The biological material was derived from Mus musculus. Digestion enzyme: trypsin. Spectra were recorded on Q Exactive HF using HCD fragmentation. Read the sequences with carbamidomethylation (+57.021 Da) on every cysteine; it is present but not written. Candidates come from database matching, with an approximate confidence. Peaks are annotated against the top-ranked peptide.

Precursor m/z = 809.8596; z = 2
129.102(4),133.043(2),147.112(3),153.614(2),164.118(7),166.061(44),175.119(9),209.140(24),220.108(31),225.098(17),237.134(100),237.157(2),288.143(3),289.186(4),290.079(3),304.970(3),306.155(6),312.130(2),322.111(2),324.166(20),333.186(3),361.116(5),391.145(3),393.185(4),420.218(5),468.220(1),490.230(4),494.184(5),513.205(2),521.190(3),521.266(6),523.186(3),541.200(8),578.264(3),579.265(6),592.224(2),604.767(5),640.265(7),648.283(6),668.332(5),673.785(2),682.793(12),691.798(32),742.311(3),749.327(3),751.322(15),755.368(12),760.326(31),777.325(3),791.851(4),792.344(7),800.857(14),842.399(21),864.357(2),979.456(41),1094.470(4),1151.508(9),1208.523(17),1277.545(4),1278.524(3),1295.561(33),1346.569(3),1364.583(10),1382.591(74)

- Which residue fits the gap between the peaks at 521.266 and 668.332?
  A gap of 147.066 fits phenylalanine (F), residue mass 147.068.

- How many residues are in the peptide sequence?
  Residue count: 16.

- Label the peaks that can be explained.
  175.119 y1 +R
333.186 y3 +GT
420.218 y4 +S
521.266 y5 +T
668.332 y6 +F
755.368 y7 +S
842.399 y8 +S
979.456 y9 +H
490.230 y9²⁺
1151.508 y11 +GD
1208.523 y12 +G
604.767 y12²⁺
1295.561 y13 +S
648.283 y13²⁺
1382.591 y14 +S
691.798 y14²⁺
760.326 y15²⁺ +H
237.134 b2 +VH
324.166 b3 +S
468.220 b5 +SG
640.265 b7 +GD
777.325 b8 +H
864.357 b9 +S
1277.545 y13-H2O
1278.524 y13-NH3
1364.583 y14-H2O
682.793 y14-H2O²⁺
751.322 y15-H2O²⁺
306.155 b3-H2O
393.185 b4-H2O
209.140 a2
749.327 a8
800.857 parent-H2O²⁺
225.098 int. HS
312.130 int. HSS

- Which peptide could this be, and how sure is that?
  VHSSGGDHSSFTSGTR
Match probability: 99%

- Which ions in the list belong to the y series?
  y1, y3, y4, y5, y6, y7, y8, y9, y11, y12, y13, y14 and y15.

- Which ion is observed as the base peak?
  At m/z 237.134 the ion is b2, which denotes the first 2 residues (VH), charge 1+.

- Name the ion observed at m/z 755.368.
  m/z 755.368 = y7; the last 7 residues (SFTSGTR), charge 1+.